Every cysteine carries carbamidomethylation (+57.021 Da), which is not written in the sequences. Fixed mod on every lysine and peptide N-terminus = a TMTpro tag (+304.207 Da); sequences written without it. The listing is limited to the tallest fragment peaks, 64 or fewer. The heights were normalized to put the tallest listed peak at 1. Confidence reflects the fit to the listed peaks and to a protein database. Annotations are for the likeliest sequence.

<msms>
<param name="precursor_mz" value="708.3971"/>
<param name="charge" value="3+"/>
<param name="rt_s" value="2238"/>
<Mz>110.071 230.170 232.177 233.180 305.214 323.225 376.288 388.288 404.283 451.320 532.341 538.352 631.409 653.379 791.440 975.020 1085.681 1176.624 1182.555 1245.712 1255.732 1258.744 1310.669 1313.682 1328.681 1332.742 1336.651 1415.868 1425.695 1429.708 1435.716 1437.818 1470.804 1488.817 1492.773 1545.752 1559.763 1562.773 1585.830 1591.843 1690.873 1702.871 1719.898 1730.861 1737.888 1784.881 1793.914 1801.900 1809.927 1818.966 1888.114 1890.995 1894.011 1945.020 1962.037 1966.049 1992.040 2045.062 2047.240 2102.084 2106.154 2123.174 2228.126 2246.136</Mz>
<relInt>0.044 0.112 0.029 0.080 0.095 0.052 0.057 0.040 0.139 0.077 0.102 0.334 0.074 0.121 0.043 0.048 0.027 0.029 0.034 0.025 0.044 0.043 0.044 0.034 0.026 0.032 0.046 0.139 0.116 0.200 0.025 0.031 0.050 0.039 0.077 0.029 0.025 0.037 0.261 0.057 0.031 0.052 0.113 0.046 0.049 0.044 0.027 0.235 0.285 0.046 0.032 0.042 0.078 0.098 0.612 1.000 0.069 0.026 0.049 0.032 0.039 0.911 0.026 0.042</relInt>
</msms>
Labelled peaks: 451.320 y1 +K, 538.352 y2 +S, 653.379 y3 +N[Deamidated], 1085.681 y4 +K, 1245.712 y5 +C, 1332.742 y6 +S, 1492.773 y7 +C, 1591.843 y8 +V, 1719.898 y9 +Q, 404.283 b1 +V, 532.341 b2 +Q, 631.409 b3 +V, 791.440 b4 +C, 1470.804 b7 +SCK, 1585.830 b8 +N[Deamidated], 1702.871 y9-NH3, 376.288 a1, 2123.174 parent, 305.214 cleaved tag
Top candidate: VQVCSCKN[Deamidated]SK
Estimated probability: 99%
Mods: deamidation on N8
Molecular formula: C71[13C]21H158N18[15N]6O27S2
Mass error: -0.1 ppm
Matched intensity: 38%
Bonds covered: 9 of 9
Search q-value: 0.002
Source protein: Cadherin-13 (Cdh13, F1M7X3)
Neutral mass: 2122.169 Da
Order not shown by the fragments: none

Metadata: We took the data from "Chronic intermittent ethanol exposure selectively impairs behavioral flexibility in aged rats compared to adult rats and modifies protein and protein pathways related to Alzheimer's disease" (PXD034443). Sample species: Rattus norvegicus. The sample: material: hippocampus; time: aged (70 weeks old at start); tmt mix: ethanol gavage and water gavage rats; fraction: 11. The enzyme used for digestion was trypsin. Instrument = Q Exactive HF.